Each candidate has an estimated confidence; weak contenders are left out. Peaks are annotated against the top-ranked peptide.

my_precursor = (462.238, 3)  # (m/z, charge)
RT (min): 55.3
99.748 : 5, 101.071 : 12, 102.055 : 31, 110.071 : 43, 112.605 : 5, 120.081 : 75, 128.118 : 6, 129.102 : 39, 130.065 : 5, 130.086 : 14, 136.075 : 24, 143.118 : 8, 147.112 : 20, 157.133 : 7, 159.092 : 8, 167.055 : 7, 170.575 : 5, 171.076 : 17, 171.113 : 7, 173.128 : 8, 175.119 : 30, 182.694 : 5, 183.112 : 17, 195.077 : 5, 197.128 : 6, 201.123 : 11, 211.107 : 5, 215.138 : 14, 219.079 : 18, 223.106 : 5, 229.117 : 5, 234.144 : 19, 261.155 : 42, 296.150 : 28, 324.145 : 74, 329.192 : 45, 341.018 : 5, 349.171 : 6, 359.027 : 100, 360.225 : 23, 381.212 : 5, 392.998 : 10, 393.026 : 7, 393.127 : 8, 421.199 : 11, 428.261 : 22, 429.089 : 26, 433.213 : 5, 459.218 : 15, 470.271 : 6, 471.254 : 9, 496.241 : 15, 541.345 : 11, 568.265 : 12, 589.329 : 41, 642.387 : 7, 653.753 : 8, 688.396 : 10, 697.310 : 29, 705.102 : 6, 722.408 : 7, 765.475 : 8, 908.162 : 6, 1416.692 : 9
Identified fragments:
ion	m/z
y1	147.112
y3	261.155
y4	360.225
y6	589.329
y7	688.396
b2	324.145
b3	421.199
b4	568.265
b5	697.310
y1-H2O	129.102
y1-NH3	130.086
y5-NH3	471.254
a2	296.150
Imm-Q	101.071
Imm-E	102.055
Imm-H	110.071
Imm-F	120.081
Imm-W	159.092
Candidate sequences:
#1 HWPFEVTQVGGK	firm, 99%
Modifications: none; Order not shown by the fragments: H1-W2, T7-Q8

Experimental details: Sample source (organism): Schistosoma mansoni. Recorded for this sample: material: esophageal fragment of adult worm; time: adult, 45 days after mouse infection. The proteins had been digested by trypsin. Run on Q Exactive HF.